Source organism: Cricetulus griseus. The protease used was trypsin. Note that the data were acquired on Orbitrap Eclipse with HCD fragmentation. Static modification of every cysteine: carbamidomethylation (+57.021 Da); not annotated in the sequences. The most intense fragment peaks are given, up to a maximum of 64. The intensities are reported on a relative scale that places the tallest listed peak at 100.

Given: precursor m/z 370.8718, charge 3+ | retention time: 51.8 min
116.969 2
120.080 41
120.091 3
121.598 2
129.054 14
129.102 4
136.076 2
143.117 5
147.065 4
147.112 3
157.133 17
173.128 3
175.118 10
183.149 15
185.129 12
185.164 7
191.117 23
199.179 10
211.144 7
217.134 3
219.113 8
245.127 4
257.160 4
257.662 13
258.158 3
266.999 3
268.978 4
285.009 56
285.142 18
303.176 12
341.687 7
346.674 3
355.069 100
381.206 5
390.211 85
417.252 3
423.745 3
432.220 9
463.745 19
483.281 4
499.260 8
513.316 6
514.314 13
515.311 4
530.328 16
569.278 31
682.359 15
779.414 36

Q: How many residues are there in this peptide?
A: 9 amino acid residues.

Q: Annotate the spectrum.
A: y1 +R (175.118); y2 +Q (303.176); y3 +E (432.220); y4 +H (569.278); y4++ (285.142); y5 +L (682.359); y5++ (341.687); y6 +P (779.414); y6++ (390.211); y7++ +F (463.745); y8++ +A (499.260); b2 +IA (185.129); y6-H2O++ (381.206); a2 (157.133); internal-PL-CO (183.149); internal-AF-CO (191.117); internal-PL (211.144); internal-FP-CO (217.134); internal-AF (219.113); internal-FP (245.127); imm(F) (120.080)

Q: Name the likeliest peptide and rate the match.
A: IAFPLHEQR
Conf.: 99%

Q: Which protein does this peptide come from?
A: Lon protease homolog, mitochondrial (Lonp1, A0A9J7G0I4), residues 945 to 953.